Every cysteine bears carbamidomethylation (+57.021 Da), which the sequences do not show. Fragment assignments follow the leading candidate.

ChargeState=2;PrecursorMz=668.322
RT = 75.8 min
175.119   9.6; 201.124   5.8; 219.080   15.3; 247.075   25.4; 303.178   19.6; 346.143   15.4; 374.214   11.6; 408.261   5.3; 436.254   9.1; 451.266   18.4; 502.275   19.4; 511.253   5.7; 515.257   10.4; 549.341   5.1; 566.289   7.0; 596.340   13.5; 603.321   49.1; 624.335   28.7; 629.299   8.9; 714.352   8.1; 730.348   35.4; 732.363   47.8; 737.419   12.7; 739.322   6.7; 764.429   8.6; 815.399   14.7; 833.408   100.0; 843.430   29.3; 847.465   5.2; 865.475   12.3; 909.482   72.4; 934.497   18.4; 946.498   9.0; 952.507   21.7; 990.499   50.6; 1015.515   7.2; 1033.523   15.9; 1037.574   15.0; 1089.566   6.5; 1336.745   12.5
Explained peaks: 175.12 (y1), 219.08 (a2), 247.08 (b2), 303.18 (y2), 346.14 (b3), 515.26 (y4), 629.30 (y5), 730.35 (y6), 843.43 (y7), 990.50 (y8), 1089.57 (y9)
Plausible peptides: {"DMVFITNPDQR": 0.99}
Mods: none; Elemental formula: C57H90N16O19S; Calculated mass: 1334.6289 Da; Intensity explained: 29%; Bonds covered: 8 of 10; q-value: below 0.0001; Order taken from the database: D1-M2, P8-D9

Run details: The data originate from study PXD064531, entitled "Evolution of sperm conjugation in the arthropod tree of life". Recorded for this sample: organism: Cuerna striata; material: spermatostyles (pooled from several males); extract: SDS-PAGE gel slice, in-gel tryptic digest; fraction: gel slice 2. Protein digestion was performed with trypsin. Source instrument: Orbitrap Fusion Lumos.